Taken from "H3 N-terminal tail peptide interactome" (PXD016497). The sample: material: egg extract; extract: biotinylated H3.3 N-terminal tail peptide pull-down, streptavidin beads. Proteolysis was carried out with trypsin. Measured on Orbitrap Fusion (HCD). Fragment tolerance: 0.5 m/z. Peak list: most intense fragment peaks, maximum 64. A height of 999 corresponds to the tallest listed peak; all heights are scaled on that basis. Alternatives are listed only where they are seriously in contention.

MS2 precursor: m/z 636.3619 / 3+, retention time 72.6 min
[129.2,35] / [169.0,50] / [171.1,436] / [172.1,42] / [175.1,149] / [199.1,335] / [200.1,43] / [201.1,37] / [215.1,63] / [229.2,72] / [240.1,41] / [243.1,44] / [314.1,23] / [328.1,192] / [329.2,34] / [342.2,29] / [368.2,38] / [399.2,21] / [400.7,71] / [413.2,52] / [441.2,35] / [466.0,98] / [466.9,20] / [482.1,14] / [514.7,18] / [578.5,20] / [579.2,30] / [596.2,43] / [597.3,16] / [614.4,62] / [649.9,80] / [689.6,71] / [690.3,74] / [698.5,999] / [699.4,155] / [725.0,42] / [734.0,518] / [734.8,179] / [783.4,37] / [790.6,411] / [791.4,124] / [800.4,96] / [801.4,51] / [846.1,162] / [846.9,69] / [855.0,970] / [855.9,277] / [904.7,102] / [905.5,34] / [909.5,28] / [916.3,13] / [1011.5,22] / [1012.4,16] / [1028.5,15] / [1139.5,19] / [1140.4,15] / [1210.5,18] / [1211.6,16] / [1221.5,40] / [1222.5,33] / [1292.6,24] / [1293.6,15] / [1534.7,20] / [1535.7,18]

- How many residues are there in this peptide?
  Length: 17 residues.

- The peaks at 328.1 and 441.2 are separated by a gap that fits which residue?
  The distance between the peaks is 113.1, which fits the residue mass of leucine or isoleucine (L/I), 113.1.

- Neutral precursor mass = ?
  1906.064 Da, the result of (m/z minus 1.00728) times 3.

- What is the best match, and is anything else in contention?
  VVEIAPAAQLDLQLRDR
How sure: 99%

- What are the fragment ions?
  698.5	y12++
855.0	y15++
734.0	y13++
171.1	a2
790.6	y14++
199.1	b2
328.1	b3
846.1	y15-H2O++
175.1	y1
904.7	y16++
466.0	y12+++
800.4	y6
649.9	y11++
400.7	y6++
614.4	y10++
413.2	a4
801.4	y6 iso1
783.4	y6-NH3
441.2	b4
1011.5	y8-NH3
1012.4	y8-NH3 iso1
1028.5	y8

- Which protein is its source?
  Pyruvate carboxylase (pc.L, A0A974D4L2), residues 274 to 290.